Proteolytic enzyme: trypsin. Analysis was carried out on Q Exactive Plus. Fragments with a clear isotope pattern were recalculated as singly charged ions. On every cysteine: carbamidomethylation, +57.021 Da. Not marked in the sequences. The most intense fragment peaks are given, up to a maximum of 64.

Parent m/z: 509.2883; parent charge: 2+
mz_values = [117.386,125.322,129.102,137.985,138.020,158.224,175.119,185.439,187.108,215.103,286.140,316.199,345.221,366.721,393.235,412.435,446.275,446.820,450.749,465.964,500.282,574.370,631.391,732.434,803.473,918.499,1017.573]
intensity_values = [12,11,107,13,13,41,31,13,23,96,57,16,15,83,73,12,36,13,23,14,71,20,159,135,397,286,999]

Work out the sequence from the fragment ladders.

Since the precursor at m/z 509.2883 has charge 2+, its neutral mass is 1016.562 Da.

y series, C-terminal residue first, counted from water plus a proton (19.018):
y1 175.119: +156.101 = R
y3 345.221: +170.102 = a mass that would fit A + V, or G + L/I
y4 446.275: +101.054 = T
y5 574.370: +128.095 = K
y6 631.391: +57.021 = G
y7 732.434: +101.043 = T
y8 803.473: +71.039 = A
y9 918.499: +115.026 = D
Subtracting the last y ion from MH+: 99.07 = V

b-ion ladder, read starting at the N-terminus, from a single proton (1.007):
b2 215.103: +214.096 = a mass that would fit D + V
b3 286.140: +71.037 = A

So far the sequence reads VDATGKT<170.102>R, with masses in place of the unread parts.

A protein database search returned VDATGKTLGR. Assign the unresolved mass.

LG weighs 170.106, for the gap of 170.102.
Peptide mass: 1016.561 Da (calculated).

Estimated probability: 0.99
Annotation: 175.119 y1 +R, 345.221 y3 +LG, 446.275 y4 +T, 574.370 y5 +K, 631.391 y6 +G, 316.199 y6(2+), 732.434 y7 +T, 366.721 y7(2+), 803.473 y8 +A, 918.499 y9 +D, 215.103 b2 +VD, 286.140 b3 +A, 393.235 y8-H2O(2+), 450.749 y9-H2O(2+), 187.108 a2, 500.282 precursor-H2O(2+), 1017.573 precursor